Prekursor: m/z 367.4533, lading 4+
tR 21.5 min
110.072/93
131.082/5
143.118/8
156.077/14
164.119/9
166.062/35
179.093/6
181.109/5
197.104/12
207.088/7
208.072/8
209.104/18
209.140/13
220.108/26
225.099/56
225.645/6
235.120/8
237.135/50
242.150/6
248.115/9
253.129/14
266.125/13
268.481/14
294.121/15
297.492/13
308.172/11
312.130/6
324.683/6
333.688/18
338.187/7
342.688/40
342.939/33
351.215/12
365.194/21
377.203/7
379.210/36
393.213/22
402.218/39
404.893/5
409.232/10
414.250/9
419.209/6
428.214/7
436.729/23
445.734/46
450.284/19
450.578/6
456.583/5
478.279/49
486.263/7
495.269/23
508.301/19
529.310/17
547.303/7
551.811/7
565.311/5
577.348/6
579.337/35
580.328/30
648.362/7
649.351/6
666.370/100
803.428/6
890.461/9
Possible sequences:
  VHAGLVSHSAVRPH, very high
Modified residues: none
Precursor mass error: -4.2 ppm
Matched intensity: 83%
Species: Homo sapiens
Assignments: 666.370 y6, 110.072 immonium H, 225.099 int SH, 237.135 b2, 478.279 b5, 445.734 y8²⁺, 342.688 y13⁴⁺, 402.218 y7²⁺, 379.210 int HAGL, 579.337 y5, 342.939 y13⁴⁺ iso1, 580.328 y11²⁺, 436.729 y8-H2O²⁺, 495.269 y9²⁺, 393.213 y7-H2O²⁺, 365.194 b4, 508.301 y4, 450.284 a5, 333.688 y6²⁺, 209.104 int HA, 294.121 int SHS-H2O, 156.077 y1, 268.481 y7³⁺, 253.129 y2, 209.140 a2, 266.125 int HAG, 297.492 y8³⁺, 197.104 int SH-CO, 308.172 b3, 409.232 y3, 890.461 y8, 414.250 int SAVR, 235.120 y2-H2O, 207.088 int SH-H2O, 486.263 y9-H2O²⁺, 551.811 y10²⁺, 648.362 y6-H2O, 312.130 int SHS, 242.150 int AGL, 803.428 y7, 324.683 y6-H2O²⁺, 577.348 b6, 456.583 y13³⁺, 181.109 int HA-CO

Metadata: The sample was sourced from Homo sapiens. Fragmentation = HCD.